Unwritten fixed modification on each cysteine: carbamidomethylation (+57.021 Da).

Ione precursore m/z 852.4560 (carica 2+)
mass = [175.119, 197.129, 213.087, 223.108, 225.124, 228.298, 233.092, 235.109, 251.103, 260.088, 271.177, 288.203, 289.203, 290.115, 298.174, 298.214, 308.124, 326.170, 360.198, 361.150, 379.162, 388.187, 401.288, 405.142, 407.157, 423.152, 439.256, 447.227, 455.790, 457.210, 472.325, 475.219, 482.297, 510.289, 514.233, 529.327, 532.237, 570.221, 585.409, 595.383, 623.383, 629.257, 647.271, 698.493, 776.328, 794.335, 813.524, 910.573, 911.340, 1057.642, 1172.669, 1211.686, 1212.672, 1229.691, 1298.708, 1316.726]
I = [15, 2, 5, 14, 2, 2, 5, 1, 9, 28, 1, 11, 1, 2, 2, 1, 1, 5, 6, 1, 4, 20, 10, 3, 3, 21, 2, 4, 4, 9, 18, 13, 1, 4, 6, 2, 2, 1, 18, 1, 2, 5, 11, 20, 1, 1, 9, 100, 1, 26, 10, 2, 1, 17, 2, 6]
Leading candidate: [Gln->pyro-Glu]-QLYSGDFPDILALLR (prob. 99%)
Modifications: cyclisation to pyroglutamate on the N-terminus
Calculated monoisotopic mass: 1702.8930 Da
Intensity explained: 94%
Backbone bonds with an ion: 13 of 14
Fragment ions: 910.573 y(8), 260.088 internal-SGD, 1057.642 y(9), 423.152 internal-YSGD, 388.187 b(3), 698.493 y(6), 472.325 y(4), 585.409 y(5), 1229.691 y(11), 175.119 y(1), 223.108 internal-YS-CO, 475.219 b(4), 647.271 b(6), 288.203 y(2), 1172.669 y(10), 401.288 y(3), 813.524 y(7), 251.103 internal-YS, 457.210 b(4)-H2O, 1316.726 y(12), 514.233 b(5)-H2O, 629.257 b(6)-H2O, 233.092 internal-YS-H2O, 213.087 internal-PD, 326.170 internal-PDI, 447.227 a(4), 510.289 internal-PDILA, 455.790 y(8)++, 407.157 internal-SGDF, 290.115 internal-YSG-H2O, 197.129 a(2), 529.327 y(9)++, 1298.708 y(12)-H2O, 439.256 internal-PDIL, 532.237 b(5), 225.124 b(2), 1211.686 y(11)-H2O, 308.124 internal-YSG, 776.328 b(7)-H2O, 298.214 internal-ILA, 271.177 y(2)-NH3, 794.335 b(7), 1212.672 y(11)-NH3

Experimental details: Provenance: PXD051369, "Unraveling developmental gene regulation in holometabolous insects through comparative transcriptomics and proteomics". The biological source of the sample is Bombyx mori. Sample conditions: material: whole animal; time: egg, freshly laid (white); stage: egg. Proteolysis was carried out with trypsin. The instrument was Orbitrap Exploris 480, and the fragmentation method was HCD.